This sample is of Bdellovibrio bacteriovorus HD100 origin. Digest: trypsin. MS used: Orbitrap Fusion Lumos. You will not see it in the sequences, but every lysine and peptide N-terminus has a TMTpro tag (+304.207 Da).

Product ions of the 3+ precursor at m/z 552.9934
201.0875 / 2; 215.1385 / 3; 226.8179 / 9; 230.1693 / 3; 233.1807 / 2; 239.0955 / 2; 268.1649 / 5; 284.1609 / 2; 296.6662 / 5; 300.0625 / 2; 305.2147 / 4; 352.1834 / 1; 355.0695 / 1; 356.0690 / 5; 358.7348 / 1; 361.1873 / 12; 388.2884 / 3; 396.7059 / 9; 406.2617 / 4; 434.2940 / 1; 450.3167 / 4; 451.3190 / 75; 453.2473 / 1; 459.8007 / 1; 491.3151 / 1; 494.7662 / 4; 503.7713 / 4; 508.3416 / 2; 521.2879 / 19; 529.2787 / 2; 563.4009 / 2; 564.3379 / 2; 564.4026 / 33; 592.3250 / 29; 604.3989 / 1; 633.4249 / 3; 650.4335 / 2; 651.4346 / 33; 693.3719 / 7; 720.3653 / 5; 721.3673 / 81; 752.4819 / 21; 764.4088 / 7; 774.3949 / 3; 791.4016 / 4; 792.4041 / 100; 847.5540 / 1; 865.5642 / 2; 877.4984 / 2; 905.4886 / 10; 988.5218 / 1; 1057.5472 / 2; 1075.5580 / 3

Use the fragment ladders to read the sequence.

Precursor m/z 552.9934, charge 3+, neutral mass 1655.958 Da.

y series, C-terminal residue first, counted from water plus a proton (19.018):
y1 451.3190: +432.3012 = K(+304.21)
y2 564.4026: +113.0836 = L/I
y3 651.4346: +87.0320 = S
y4 752.4819: +101.0473 = T
y5 865.5642: +113.0823 = L/I
Interval from the last y ion to the full peptide (MH+): 791.40 = an open gap

b series | from N-terminus | start H+ (1.007):
b1 406.2617: +405.2544 = T with the terminal +304.21
b2 521.2879: +115.0262 = D
b3 592.3250: +71.0371 = A
b4 721.3673: +129.0423 = E
b5 792.4041: +71.0368 = A
b6 905.4886: +113.0845 = L/I

The matched peptide is TDAEALTSLK, calculated mass 1655.959 Da. The steps do not tell L from I, so the letters chosen there are not shown by the ladders.

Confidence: 0.99
Peak identities:
201.0875: int. AE
215.1385: int. LT
305.2147: tag ion
406.2617: b1
434.2940: y1-NH3
451.3190: y1
459.8007: y6-H2O(2+)
521.2879: b2
564.4026: y2
592.3250: b3
633.4249: y3-H2O
651.4346: y3
693.3719: a4
721.3673: b4
752.4819: y4
764.4088: a5
774.3949: b5-H2O
792.4041: b5
847.5540: y5-H2O
865.5642: y5
877.4984: a6
905.4886: b6
988.5218: b7-H2O
1075.5580: b8-H2O